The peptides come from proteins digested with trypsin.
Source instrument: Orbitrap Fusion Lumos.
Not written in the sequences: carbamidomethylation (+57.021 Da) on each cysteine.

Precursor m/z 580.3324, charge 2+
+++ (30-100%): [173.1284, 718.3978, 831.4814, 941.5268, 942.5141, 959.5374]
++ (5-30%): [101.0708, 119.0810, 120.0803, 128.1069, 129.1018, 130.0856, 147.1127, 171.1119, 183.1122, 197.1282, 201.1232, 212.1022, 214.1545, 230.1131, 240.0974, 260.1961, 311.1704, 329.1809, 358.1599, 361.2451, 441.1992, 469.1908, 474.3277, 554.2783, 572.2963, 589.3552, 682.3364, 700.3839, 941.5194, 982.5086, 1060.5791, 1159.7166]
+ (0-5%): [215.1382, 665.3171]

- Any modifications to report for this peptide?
  No.

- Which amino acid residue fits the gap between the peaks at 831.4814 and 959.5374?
  A residue mass of 128.0586, that of glutamine (Q), matches the observed gap of 128.0560.

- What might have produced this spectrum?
  VTQLEDLTLK
How sure: almost certain, 99%

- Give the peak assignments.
  831.4814 (y(7)), 718.3978 (y(6)), 959.5374 (y(8)), 941.5268 (y(8)-H2O), 173.1284 (a(2)), 942.5141 (y(8)-NH3), 589.3552 (y(5)), 1060.5791 (y(9)), 230.1131 (int TQ), 201.1232 (b(2)), 361.2451 (y(3)), 147.1127 (y(1)), 474.3277 (y(4)), 101.0708 (Imm-Q), 311.1704 (b(3)-H2O), 183.1122 (b(2)-H2O), 197.1282 (int LT-H2O), 700.3839 (y(6)-H2O), 260.1961 (y(2)), 129.1018 (y(1)-H2O), 554.2783 (b(5)-NH3), 212.1022 (int TQ-H2O), 130.0856 (y(1)-NH3), 358.1599 (int LED), 329.1809 (b(3)), 215.1382 (int LT)